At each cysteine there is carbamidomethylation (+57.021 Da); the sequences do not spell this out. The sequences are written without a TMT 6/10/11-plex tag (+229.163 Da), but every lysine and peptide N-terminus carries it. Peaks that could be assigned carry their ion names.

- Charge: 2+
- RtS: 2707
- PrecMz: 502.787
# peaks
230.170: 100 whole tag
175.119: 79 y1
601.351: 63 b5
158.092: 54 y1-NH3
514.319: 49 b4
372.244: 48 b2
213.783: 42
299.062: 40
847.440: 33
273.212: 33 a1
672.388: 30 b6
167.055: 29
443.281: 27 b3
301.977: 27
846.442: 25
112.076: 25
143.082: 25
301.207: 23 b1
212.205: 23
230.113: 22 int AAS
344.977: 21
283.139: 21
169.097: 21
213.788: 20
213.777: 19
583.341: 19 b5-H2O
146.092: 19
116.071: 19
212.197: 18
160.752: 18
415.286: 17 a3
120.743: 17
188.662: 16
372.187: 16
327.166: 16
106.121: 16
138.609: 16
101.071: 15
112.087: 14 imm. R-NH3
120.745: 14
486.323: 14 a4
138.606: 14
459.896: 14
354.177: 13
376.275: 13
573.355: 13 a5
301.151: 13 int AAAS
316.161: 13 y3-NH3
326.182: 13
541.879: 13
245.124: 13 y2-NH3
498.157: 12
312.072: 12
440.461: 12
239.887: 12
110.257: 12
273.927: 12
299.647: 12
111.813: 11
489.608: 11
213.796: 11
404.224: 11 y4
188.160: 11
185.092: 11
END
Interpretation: AAAASAASR
Match probability: 99%
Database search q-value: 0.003
Protein's organism: Drosophila melanogaster

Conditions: Sampled organism(s): Drosophila melanogaster. Proteins were digested with trypsin. How were the ions fragmented? By HCD.